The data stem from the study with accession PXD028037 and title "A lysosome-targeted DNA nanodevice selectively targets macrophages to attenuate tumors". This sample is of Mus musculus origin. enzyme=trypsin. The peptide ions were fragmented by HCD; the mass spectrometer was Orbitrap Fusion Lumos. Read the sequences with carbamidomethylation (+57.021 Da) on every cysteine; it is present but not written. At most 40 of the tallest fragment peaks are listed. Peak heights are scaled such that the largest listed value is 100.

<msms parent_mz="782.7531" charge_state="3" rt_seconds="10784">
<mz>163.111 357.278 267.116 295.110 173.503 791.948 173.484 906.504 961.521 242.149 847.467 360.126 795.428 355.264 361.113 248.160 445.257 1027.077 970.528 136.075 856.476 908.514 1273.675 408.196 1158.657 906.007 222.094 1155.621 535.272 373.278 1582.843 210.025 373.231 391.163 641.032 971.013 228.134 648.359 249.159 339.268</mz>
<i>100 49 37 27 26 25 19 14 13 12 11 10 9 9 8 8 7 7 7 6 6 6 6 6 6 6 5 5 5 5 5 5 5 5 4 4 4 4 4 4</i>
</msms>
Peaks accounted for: [(136.075, "imm Y"), (248.160, "y2"), (267.116, "a2"), (295.110, "b2"), (408.196, "b3"), (535.272, "y5"), (648.359, "y6"), (791.948, "y14^2"), (795.428, "y7"), (847.467, "y15-H2O^2"), (856.476, "y15^2"), (906.007, "y16^2"), (906.504, "b15^2"), (908.514, "y8"), (961.521, "y17-NH3^2"), (1158.657, "y10"), (1273.675, "y11")]
Peptide: MYIQVEPVLDHLIFLSAETK, 0.99
Mods: none | Formula: C109H172N24O31S | Calculated monoisotopic mass: 2345.2341 Da | Precursor mass error: +1.4 ppm | Explained intensity: 39% | Source protein: Interferon-induced helicase C domain-containing protein 1 (Ifih1, Q8R5F7) | Protein positions: 24-43 | Measured neutral mass: 2345.237 Da | Order taken from the database: M1-Y2, P7-L9, H11-L12, S16-E18, T19-K20